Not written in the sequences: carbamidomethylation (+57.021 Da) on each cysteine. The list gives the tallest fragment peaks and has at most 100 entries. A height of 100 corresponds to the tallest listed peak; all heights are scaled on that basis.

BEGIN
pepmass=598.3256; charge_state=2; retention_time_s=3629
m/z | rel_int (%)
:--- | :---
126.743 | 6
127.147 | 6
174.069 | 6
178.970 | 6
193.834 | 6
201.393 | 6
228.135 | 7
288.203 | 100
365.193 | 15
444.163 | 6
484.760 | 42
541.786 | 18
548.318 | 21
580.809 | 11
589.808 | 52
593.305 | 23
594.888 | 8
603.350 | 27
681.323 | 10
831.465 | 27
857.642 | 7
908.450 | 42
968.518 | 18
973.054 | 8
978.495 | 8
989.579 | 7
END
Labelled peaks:
m/z 228.135: b2
m/z 288.203: y2
m/z 365.193: b3
m/z 484.760: y7++
m/z 541.786: y8++
m/z 589.808: precursor-NH3++
m/z 593.305: b4
m/z 603.350: y5
m/z 831.465: y6
m/z 908.450: b7
m/z 968.518: y7
Candidates: {"LNHK[+100.0160]VTDLR": "99%"}
Elemental formula: C51H86N16O17
Calculated mass: 1194.6357 Da
Matched intensity: 75%
Bonds covered: 5 of 8
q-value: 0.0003
Protein: Malate dehydrogenase, mitochondrial (MDH1, P17505)
Taxon: Saccharomyces cerevisiae

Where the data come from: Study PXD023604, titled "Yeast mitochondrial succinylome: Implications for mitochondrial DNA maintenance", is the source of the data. Sample organism: Saccharomyces cerevisiae. The study maps lysine succinylation of proteins in purified mitochondria of Saccharomyces cerevisiae. Mitoplasts from wild type and an LSC1 deletion strain (succinyl-CoA ligase subunit) were analysed in biological triplicates, with anti-succinyllysine enrichment and a protein background aliquot. Experimental condition: material: mitochondria (mitoplasts); genotype: wild type; extract: anti-succinyllysine enrichment. The enzyme used for digestion was trypsin. The mass spectrometer used was LTQ Orbitrap Elite, with HCD as the fragmentation method.